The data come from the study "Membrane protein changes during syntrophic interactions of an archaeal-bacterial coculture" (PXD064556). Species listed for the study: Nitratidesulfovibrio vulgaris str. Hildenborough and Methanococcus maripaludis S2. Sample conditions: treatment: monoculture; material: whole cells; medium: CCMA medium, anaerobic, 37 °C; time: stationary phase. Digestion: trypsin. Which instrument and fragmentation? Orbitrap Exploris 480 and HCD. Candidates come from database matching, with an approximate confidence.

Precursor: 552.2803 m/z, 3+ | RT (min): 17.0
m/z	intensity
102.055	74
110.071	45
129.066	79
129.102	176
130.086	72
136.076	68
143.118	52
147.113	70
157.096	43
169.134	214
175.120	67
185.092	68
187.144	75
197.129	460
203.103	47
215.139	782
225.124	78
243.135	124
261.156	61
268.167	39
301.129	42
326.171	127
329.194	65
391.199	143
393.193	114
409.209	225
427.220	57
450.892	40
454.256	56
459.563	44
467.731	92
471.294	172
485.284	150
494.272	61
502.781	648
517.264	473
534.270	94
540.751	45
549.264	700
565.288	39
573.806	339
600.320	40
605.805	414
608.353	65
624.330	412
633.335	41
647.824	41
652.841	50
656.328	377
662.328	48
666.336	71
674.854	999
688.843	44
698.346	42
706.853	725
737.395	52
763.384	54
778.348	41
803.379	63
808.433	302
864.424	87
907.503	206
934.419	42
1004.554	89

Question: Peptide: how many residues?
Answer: It has 14 residues.

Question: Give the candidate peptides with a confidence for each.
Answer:
  EITTIYRNDGVAM(ox)R (99%)

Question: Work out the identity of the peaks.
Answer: 175.120 [y1 +R]; 393.193 [y3 +AM(ox)]; 778.348 [y7]; 467.731 [y8++ +R]; 549.264 [y9++ +Y]; 605.805 [y10++ +I]; 656.328 [y11++ +T]; 706.853 [y12++ +T]; 243.135 [b2 +EI]; 329.194 [y3-CH4SO]; 485.284 [y5-CH4SO]; 517.264 [y9-CH4SO++]; 540.751 [y9-NH3++]; 573.806 [y10-CH4SO++]; 624.330 [y11-CH4SO++]; 674.854 [y12-CH4SO++]; 698.346 [y12-NH3++]; 225.124 [b2-H2O]; 326.171 [b3-H2O]; 427.220 [b4-H2O]; 102.055 [a1]; 215.139 [a2]; 136.076 [immonium Y]

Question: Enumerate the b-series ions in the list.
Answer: b2.

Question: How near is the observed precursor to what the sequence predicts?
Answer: Theory gives m/z 552.2788; the error is then +2.8 ppm.

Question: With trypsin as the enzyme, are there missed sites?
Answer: Missed sites: 1, after R7.